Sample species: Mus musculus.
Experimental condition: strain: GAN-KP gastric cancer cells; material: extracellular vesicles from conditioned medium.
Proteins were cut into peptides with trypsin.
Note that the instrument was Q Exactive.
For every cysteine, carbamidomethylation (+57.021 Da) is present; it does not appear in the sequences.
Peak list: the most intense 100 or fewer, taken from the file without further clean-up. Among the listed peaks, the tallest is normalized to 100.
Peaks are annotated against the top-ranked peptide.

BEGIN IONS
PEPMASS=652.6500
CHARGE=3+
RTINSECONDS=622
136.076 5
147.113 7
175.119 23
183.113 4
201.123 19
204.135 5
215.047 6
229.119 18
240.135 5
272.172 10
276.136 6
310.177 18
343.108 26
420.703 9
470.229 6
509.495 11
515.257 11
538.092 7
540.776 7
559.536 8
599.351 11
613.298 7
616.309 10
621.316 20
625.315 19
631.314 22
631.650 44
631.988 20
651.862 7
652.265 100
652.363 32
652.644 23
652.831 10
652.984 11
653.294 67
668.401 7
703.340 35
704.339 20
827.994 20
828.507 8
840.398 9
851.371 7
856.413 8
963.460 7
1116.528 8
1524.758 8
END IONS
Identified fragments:
m/z 175.119: y1
m/z 515.257: y5
m/z 616.309: y6
m/z 703.340: y7
m/z 840.398: y8
m/z 420.703: y8++
m/z 856.413: b8
m/z 1116.528: b10
m/z 631.314: precursor-CH4SO+++
m/z 652.644: precursor+++
m/z 631.650: precursor-CH4SO+++ isotope
m/z 631.988: precursor-CH4SO+++ 2nd isotope
m/z 652.984: precursor+++ isotope
m/z 704.339: y7 isotope
Candidate peptides:
- VADRSPTEM(ox)LHSTPAGDR (fairly confident, 90%)
PTMs: oxidation on M9; Chemical formula: C79H130N26O30S; Bonds covered: 6 of 17; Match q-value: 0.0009; Protein match: Transmembrane protein 41B (Tmem41b, Q8K1A5); Taxon: Mus musculus; Order not shown by the fragments: V1-E8, M9-L10, P14-D17